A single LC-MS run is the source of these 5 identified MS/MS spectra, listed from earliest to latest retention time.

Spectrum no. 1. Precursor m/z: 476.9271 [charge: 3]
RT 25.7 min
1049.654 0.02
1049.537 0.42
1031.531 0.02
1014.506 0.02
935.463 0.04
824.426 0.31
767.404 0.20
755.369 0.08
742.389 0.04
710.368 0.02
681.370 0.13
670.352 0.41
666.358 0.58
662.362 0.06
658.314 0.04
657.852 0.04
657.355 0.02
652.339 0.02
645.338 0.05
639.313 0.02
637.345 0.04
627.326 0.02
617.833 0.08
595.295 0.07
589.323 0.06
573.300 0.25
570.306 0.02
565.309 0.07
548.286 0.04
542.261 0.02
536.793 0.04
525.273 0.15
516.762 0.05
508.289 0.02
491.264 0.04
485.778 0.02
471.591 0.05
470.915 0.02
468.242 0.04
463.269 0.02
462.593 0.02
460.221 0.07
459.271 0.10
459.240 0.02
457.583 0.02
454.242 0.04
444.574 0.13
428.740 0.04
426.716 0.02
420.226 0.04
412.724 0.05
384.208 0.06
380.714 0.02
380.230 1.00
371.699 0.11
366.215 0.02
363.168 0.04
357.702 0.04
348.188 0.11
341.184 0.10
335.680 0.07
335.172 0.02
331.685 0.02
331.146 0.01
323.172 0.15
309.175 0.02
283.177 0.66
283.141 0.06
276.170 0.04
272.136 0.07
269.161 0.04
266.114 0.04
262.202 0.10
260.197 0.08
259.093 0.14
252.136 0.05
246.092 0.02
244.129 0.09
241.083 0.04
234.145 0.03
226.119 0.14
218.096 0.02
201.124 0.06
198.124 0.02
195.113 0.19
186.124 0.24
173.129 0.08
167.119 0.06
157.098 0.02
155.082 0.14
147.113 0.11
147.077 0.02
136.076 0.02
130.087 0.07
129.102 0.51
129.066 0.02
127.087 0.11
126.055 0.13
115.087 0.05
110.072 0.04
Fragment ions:
147.113,y1 +K
234.145,y2 +S
348.188,y4 +GG
573.300,y6 +PQ
670.352,y7 +P
335.680,y7++
767.404,y8 +P
384.208,y8++
824.426,y9 +G
1049.537,y11 +PQ
525.273,y11++
589.323,y12++ +K
617.833,y13++ +G
666.358,y14++ +P
444.574,y14+++
195.113,b2 +PP
252.136,b3 +G
380.230,b4 +K
662.362,b7 +PQG
331.685,b7++
428.740,b9++ +PP
129.102,y1-H2O
130.087,y1-NH3
652.339,y7-H2O
935.463,y10-NH3
1031.531,y11-H2O
516.762,y11-NH3++
657.355,y14-H2O++
459.271,b5-H2O
645.338,b7-NH3
323.172,b7-NH3++
742.389,b8-NH3
371.699,b8-NH3++
420.226,b9-NH3++
167.119,a2
127.087,int. PG-CO
155.082,int. PG
186.124,int. GK
198.124,int. PQ-CO
226.119,int. PQ
283.141,int. PQG
283.177,int. PGK
508.289,int. PGKPQ
565.309,int. PGKPQG
Shortlist:
- PPGKPQGPPPQGGSK, secure, 99%
PTMs: none; Formula: C63H101N19O19; Observed mass: 1427.759 Da

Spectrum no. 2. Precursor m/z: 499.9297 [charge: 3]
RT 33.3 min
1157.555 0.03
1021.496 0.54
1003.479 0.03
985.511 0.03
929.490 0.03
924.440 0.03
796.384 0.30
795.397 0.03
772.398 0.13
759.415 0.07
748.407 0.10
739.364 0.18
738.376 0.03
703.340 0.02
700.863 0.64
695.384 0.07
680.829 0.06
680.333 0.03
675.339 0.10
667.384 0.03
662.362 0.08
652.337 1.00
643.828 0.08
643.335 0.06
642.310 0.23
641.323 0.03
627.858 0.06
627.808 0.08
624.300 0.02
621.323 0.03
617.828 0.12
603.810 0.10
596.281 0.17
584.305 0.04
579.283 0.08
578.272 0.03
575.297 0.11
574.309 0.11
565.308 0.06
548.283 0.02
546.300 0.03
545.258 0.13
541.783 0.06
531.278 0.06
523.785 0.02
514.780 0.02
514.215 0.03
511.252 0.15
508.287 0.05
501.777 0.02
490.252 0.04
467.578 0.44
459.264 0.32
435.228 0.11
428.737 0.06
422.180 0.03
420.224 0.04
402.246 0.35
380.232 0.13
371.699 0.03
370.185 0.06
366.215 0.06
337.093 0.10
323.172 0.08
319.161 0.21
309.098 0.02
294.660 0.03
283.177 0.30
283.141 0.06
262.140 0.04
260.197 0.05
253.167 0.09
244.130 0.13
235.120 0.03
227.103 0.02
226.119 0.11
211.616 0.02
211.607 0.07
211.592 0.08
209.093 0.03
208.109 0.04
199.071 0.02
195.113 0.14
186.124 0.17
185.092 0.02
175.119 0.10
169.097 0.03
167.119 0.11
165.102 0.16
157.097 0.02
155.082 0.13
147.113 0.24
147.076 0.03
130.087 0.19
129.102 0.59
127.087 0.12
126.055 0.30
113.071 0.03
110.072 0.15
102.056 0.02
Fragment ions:
147.113,y1 +K
262.140,y2 +D
319.161,y3 +G
545.258,y5 +PQ(deam)
642.310,y6 +P
739.364,y7 +P
370.185,y7++
796.384,y8 +G
924.440,y9 +Q
1021.496,y10 +P
511.252,y10++
575.297,y11++ +K
603.810,y12++ +G
652.337,y13++ +P
435.228,y13+++
700.863,y14++ +P
467.578,y14+++
195.113,b2 +PP
759.415,b8
428.737,b9++ +P
129.102,y1-H2O
130.087,y1-NH3
244.130,y2-H2O
624.300,y6-H2O
1003.479,y10-H2O
643.335,y13-H2O++
643.828,y13-NH3++
371.699,b8-NH3++
420.224,b9-NH3++
167.119,a2
127.087,int. PG-CO
155.082,int. PG
186.124,int. GK
226.119,int. PQ
227.103,int. PQ(deam)
283.141,int. PQG
283.177,int. PGK
380.232,int. PPGK
508.287,int. PGKPQ
565.308,int. PGKPQG
Shortlist:
- PPPGKPQGPPPQ(deam)GDK, secure, 99%
PTMs: deamidation on Q12; Formula: C67H104N18O21; Observed mass: 1496.767 Da

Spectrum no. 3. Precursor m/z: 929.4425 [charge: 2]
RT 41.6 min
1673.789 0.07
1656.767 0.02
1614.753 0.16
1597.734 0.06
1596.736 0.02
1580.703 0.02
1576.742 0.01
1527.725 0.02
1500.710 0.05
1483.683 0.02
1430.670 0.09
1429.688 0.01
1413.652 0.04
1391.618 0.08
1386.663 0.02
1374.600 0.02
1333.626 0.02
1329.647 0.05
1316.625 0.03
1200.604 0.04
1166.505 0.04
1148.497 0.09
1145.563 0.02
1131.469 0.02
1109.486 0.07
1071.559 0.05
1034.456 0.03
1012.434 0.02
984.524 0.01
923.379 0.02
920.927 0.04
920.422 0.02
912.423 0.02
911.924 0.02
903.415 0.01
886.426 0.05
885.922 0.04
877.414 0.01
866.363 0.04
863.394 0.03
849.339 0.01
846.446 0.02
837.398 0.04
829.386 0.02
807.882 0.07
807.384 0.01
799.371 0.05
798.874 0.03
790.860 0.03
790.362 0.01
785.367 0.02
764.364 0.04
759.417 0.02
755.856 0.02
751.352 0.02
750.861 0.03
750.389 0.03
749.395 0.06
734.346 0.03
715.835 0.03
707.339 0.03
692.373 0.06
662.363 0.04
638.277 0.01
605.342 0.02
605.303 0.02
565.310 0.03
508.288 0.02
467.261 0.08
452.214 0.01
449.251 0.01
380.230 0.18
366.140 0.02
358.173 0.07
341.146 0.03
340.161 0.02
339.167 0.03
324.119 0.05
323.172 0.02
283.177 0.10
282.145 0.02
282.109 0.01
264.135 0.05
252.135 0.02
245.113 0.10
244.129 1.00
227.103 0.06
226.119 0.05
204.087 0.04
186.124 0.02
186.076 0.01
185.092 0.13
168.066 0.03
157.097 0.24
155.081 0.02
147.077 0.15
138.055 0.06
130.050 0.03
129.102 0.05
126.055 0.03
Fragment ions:
147.077,y1 +Q
244.129,y2 +P
358.173,y3 +N
1012.434,y9
1109.486,y10 +P
1166.505,y11 +G
1391.618,y13 +PQ
1576.742,y15 +GK
1673.789,y16 +P
837.398,y16++
885.922,y17++ +P
185.092,b2 +SP
282.145,b3 +P
339.167,b4 +G
467.261,b5 +K
692.373,b7 +PQ
749.395,b8 +G
846.446,b9 +P
1071.559,b11 +PQ
1200.604,b12 +Q(deam)
1329.647,b13 +E
1386.663,b14 +G
1500.710,b15 +N
750.861,b15++
1614.753,b16 +N
807.882,b16++
130.050,y1-NH3
226.119,y2-H2O
227.103,y2-NH3
340.161,y3-H2O
341.146,y3-NH3
1148.497,y11-H2O
1374.600,y13-NH3
751.352,y14-H2O++
1656.767,y16-NH3
877.414,y17-NH3++
264.135,b3-H2O
449.251,b5-H2O
1483.683,b15-NH3
1596.736,b16-H2O
1597.734,b16-NH3
798.874,b16-H2O++
799.371,b16-NH3++
157.097,a2
920.927,precursor-NH3++
155.081,int. PG
186.124,int. GK
252.135,int. PPG
283.177,int. PGK
323.172,int. PPQ
380.230,int. PPGK
452.214,int. PPQQ(deam)
508.288,int. PGKPQ
565.310,int. PGKPQG
605.303,int. PQGPPQ
605.342,int. PPGKPQ
638.277,int. PPQQ(deam)EG
886.426,y17++ M+1
Shortlist:
- SPPGKPQGPPQQ(deam)EGNNPQ, probable, 95%
PTMs: deamidation on Q12; Formula: C78H120N24O29; Observed mass: 1856.870 Da

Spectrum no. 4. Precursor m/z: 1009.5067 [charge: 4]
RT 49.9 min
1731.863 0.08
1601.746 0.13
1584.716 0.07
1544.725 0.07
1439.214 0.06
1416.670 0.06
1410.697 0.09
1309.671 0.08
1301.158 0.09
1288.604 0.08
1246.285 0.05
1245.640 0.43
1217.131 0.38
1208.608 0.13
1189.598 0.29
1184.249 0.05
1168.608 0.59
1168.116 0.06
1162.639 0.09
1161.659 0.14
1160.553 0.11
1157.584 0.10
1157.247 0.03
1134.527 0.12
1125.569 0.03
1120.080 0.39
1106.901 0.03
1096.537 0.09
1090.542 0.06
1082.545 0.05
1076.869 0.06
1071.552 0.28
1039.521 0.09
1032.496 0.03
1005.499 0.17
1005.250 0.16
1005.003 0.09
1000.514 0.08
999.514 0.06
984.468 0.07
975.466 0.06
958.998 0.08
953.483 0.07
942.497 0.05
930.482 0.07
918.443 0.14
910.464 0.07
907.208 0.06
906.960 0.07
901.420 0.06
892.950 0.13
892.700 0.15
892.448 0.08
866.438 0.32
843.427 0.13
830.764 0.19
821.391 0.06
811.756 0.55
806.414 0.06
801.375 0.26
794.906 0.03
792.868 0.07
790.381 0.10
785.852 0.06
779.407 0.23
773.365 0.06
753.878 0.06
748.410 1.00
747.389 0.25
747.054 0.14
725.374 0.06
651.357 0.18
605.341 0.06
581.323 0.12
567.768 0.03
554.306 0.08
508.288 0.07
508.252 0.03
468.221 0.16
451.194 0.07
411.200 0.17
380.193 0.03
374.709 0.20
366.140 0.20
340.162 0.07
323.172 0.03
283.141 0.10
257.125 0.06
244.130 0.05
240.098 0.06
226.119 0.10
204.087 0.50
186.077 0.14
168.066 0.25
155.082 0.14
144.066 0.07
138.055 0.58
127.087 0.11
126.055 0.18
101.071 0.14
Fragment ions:
554.306,y5
651.357,y6 +P
748.410,y7 +P
374.709,y7++
942.497,y9 +GH
999.514,y10 +G
725.374,y14++
753.878,y15++ +G
1731.863,y17 +PQ
866.438,y17++
930.482,y18++ +K
958.998,y19++ +G
1071.552,y21++ +PQ
1120.080,y22++ +P
747.054,y22+++
1168.608,y23++ +P
779.407,y23+++
1217.131,y24++ +P
811.756,y24+++
1245.640,y25++ +G
830.764,y25+++
1309.671,y26++ +Q
1039.521,y31+++
1157.247,y34+++ +PQQ
1189.598,y35+++ +P
1208.608,y36+++ +G
155.082,b2 +GP
283.141,b3 +Q
411.200,b4 +Q
468.221,b5 +G
790.381,b8 +PPQ
918.443,b9 +Q
975.466,b10 +G
1032.496,b11 +G
1160.553,b12 +Q
1288.604,b13 +Q
1416.670,b14 +Q
1544.725,b15 +Q
1601.746,b16 +G
1301.158,y26-NH3++
451.194,b5-NH3
773.365,b8-NH3
901.420,b9-NH3
1584.716,b16-NH3
127.087,a2
1005.003,precursor-NH3++++
226.119,int. PQ
257.125,int. QQ
323.172,int. PPQ
380.193,int. QGPP
508.252,int. PQQGP
508.288,int. PPQGK
605.341,int. PPPQGK
101.071,imm Q
747.389,y22+++ M+1
1000.514,y10 M+1
1005.250,precursor-NH3++++ M+1
1005.499,precursor-NH3++++ M+2
1157.584,y34+++ M+1
Shortlist:
- GPQQGPPQQGGQQQQGPPPPQGKPQGPPQQGGHPPPPQGR picked at isotope +1, probable, 90%
PTMs: none; Formula: C173H265N59O54; Observed mass: 4033.998 Da (M+1 peak)

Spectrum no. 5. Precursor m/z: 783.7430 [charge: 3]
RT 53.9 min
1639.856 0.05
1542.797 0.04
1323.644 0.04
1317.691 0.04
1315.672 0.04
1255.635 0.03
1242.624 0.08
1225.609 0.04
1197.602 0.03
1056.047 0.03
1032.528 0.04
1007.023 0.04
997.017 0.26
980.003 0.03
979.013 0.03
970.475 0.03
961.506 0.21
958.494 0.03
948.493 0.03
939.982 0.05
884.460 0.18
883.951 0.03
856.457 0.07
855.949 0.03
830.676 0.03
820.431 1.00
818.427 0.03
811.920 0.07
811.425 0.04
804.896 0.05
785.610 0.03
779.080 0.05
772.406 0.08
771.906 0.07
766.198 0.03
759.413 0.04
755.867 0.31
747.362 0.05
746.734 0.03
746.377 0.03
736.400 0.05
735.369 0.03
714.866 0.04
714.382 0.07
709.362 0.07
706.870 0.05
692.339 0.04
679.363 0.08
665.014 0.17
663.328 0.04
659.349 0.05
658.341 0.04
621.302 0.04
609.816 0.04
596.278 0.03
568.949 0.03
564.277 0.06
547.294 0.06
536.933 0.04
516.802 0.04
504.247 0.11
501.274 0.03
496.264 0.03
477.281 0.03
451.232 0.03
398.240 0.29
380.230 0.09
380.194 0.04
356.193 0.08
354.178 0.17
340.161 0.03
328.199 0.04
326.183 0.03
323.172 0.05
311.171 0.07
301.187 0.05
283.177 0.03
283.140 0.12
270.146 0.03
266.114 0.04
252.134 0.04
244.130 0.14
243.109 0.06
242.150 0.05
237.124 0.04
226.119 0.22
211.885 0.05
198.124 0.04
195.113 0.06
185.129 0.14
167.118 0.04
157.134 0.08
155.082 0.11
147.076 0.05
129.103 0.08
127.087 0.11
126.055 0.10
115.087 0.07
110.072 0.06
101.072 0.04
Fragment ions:
301.187,y3 +PGK
398.240,y4 +P
736.400,y8
961.506,y10 +PQ
1317.691,y14
659.349,y14++
1542.797,y16 +PQ
771.906,y16++
1639.856,y17 +P
820.431,y17++
855.949,y18++ +A
884.460,y19++ +G
948.493,y20++ +Q
997.017,y21++ +P
185.129,b2 +IA
242.150,b3 +G
356.193,b4 +N
709.362,b8
883.951,b19++
129.103,y1-H2O
283.177,y3-H2O
380.230,y4-H2O
714.866,y15-NH3++
811.425,y17-H2O++
811.920,y17-NH3++
939.982,y20-NH3++
167.118,b2-H2O
564.277,b6-NH3
621.302,b7-NH3
692.339,b8-NH3
157.134,a2
328.199,a4
127.087,int. GP-CO
155.082,int. GP
195.113,int. PP
198.124,int. PQ-CO
226.119,int. PQ
243.109,int. AGN
252.134,int. GPP
283.140,int. PQG
323.172,int. PPQ
340.161,int. NPQ
354.178,int. PQGA
380.194,int. PPQG
451.232,int. PQGAP
101.072,imm Q
772.406,y16++ M+1
856.457,y18++ M+1
Shortlist:
- IAGNPQGAPPQGGNKPQGPPSPPGK picked at isotope +1, probable, 90%
PTMs: none; Formula: C102H162N32O32; Observed mass: 2348.207 Da (M+1 peak)

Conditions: The origin of the sample is Homo sapiens. Conditions of this sample: material: stimulated saliva; extract: LysC and trypsin digest; method: nano-LC C18 reversed phase, Q Exactive HF, top12 DDA HCD. Frag. method: HCD.